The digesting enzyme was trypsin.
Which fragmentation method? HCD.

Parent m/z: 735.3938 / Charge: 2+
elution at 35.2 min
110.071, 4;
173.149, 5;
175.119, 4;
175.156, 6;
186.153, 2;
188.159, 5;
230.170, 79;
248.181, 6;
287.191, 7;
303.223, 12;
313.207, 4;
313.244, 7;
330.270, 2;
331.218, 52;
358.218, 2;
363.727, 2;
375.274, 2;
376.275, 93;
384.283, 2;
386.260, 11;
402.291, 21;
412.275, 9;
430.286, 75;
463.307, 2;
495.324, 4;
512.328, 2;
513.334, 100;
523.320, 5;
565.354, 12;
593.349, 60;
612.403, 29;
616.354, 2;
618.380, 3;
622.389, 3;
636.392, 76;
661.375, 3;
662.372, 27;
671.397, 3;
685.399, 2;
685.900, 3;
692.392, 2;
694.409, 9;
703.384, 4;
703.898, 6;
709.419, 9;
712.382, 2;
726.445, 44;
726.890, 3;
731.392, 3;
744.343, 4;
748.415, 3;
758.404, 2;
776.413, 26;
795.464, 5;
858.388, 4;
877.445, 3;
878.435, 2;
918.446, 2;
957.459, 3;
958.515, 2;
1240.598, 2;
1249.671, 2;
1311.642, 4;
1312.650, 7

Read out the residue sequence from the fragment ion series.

The precursor appears at m/z 735.3938 with charge 2+; its neutral mass is 1468.773 Da.

y series, reading in from the C-terminus, initial value water plus a proton (19.018):
y1 376.275: +357.257 = K(+229.16)
y2 513.334: +137.059 = H
y3 612.403: +99.069 = V
y4 726.445: +114.042 = N
y5 877.445: +151.000 = C(+47.98)
The gap from the last y ion to the whole peptide (MH+) is 592.34, which corresponds to a gap that this step does not resolve

b ladder, read from the N-terminal end, beginning with a proton (1.007):
b1 331.218: +330.211 = T with the terminal +229.16
b2 430.286: +99.068 = V
b3 593.349: +163.063 = Y
b4 744.343: +150.994 = C(+47.98)
b5 858.388: +114.045 = N
b6 957.459: +99.071 = V
Difference between MH+ less water and the last b ion: 494.31 = a gap, perhaps H + K(+229.16)

The assignment is [+229.1629]-TVYC[+47.9847]NVHK[+229.1629], and calculation gives its mass as 1468.775 Da.

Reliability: 90%
Ion assignments:
- 110.07: Imm-H
- 230.17: whole tag
- 303.22: a1
- 331.22: b1
- 363.73: y4 2+
- 376.28: y1
- 402.29: a2
- 412.28: b2-H2O
- 430.29: b2
- 495.32: y2-H2O
- 513.33: y2
- 565.35: a3
- 593.35: b3
- 612.40: y3
- 709.42: y4-NH3
- 726.45: y4
- 744.34: b4
- 858.39: b5
- 877.45: y5
- 957.46: b6